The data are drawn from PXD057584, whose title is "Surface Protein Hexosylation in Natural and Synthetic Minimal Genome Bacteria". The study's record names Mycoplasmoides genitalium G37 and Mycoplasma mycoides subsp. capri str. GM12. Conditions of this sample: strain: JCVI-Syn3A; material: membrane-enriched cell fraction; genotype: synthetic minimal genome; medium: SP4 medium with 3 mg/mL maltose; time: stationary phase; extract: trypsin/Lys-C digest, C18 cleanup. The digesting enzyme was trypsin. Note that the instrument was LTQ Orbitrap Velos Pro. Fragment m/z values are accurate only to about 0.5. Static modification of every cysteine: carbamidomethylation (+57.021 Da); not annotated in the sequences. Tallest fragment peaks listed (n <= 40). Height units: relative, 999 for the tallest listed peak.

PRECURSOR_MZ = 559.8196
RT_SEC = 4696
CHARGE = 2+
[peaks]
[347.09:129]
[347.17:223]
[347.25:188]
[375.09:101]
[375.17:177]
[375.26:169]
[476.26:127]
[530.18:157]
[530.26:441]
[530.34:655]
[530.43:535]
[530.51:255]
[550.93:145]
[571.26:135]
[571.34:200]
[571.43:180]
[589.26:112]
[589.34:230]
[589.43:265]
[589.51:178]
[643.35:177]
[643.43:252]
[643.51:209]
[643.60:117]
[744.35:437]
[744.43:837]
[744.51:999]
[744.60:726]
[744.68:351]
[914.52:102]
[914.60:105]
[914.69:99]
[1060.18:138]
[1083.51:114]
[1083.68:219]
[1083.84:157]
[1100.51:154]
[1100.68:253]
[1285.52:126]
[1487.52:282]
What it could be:
  GFGITLGNAIR (confidence 0.75)
  GFGITLGNALR (confidence 0.15)
The sequence fits with Ile and with Leu.
Fragment assignments (best match):
y5: 530.34
y6 +L: 643.43
y7 +T: 744.51
y9 +GI: 914.60
b4: 375.17
b5 +T: 476.26
b6 +L: 589.43
b6-H2O: 571.34
a4: 347.17
parent-H2O^2: 550.93